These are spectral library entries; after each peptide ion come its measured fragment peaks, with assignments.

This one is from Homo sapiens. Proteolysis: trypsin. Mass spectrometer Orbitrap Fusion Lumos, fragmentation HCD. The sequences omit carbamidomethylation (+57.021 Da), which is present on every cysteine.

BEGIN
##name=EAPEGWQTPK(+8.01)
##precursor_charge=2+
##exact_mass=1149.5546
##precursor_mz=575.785
mass/charge	relative abundance	annotation
110.0715	2.8
120.0809	3.1
129.1024	9.4
136.0759	6.5
137.1167	3.7	y1-H2O
147.1130	3.7
155.0817	9.0
155.1273	2.9	y1
173.0924	19.2	a2
175.1192	3.1
178.2467	2.3
183.0768	7.0	b2-H2O
185.1277	2.5
187.1442	2.3
193.0979	2.3
199.1081	17.9	internal TP
200.1398	4.5
201.0874	6.4	b2
201.1238	2.3
217.0821	2.8
218.1502	3.4
227.1031	21.5	internal PE
234.1698	3.0	y2-H2O
251.1035	2.1
252.1800	17.1	y2
280.1298	3.0	b3-H2O
284.1251	8.3	internal PEG
353.2287	11.0	y3
358.1769	2.8
423.2292	2.2
442.2092	3.1
453.7314	2.4
464.2631	2.2	y4-NH3
466.7415	13.4	y8-H2O²⁺
470.2052	2.7	internal PEGW
473.2162	2.4	internal GWQT
475.2462	7.8
475.7467	100.0	y8²⁺
481.2872	6.0	y4
503.3331	2.3
511.2648	2.3	y9²⁺
558.2946	4.7
560.2823	3.1
598.2678	3.6	internal PEGWQ
638.3500	8.5
647.3531	6.3
667.3663	7.3	y5
681.3028	5.6
699.3151	5.1	internal PEGWQT
706.3784	2.6	y6-H2O
723.3843	2.5
724.3886	54.3	y6
801.4141	4.2
821.4156	3.5
835.4183	7.7	y7-H2O
841.4500	5.8
842.4405	2.7
852.4335	2.4
853.4317	35.7	y7
932.4711	3.8	y8-H2O
933.4642	5.0	y8-NH3
948.4536	2.3
949.4761	2.9
950.4825	31.4	y8
END
Est. probability: 99%

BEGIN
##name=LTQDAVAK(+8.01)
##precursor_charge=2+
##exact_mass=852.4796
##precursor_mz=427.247
mass/charge	relative abundance	annotation
110.0707	45.0
129.0654	11.1
129.1017	21.6
136.0752	17.0
137.1030	19.1
137.1160	41.5	y1-H2O
142.1222	30.3
143.0809	12.3
152.1065	17.4
155.1266	31.9	y1
157.0968	10.5
159.0759	15.9
159.1122	9.9
169.1329	13.5
175.1184	23.5
177.0865	18.9
185.0917	18.3
185.1268	30.9
187.1436	68.7	a2
197.1280	46.2	b2-H2O
212.1480	13.2
215.1387	24.0	b2
226.1635	41.0	y2
230.1130	17.7
238.1192	12.6
252.1084	11.6
256.1295	15.9
286.1407	12.6	internal DAV
315.1297	27.1	internal QDA
325.2325	16.2	y3
331.6643	12.1
338.7052	19.4
345.1419	12.7	internal TQD
369.1780	11.4
374.2239	13.4
396.1886	11.0
396.2706	28.1	y4
397.1731	9.9
409.2125	12.5
413.2389	13.3
414.1978	16.0	internal QDAV
416.1783	24.0	internal TQDA
418.2249	12.1
421.2817	69.3
432.2104	11.6
447.2969	11.6
489.2782	10.6
511.2971	45.3	y5
563.3560	11.2
577.3087	11.8
602.3605	26.7
605.3666	12.8
621.3442	15.6	y6-H2O
622.3324	42.9	y6-NH3
639.3557	70.9	y6
648.4058	43.5
650.3900	21.0
676.4046	62.2
678.3644	15.8
716.4053	46.5
719.4465	28.7
740.4048	100.0	y7
747.4417	30.1
750.3905	14.3
END
Est. probability: 99%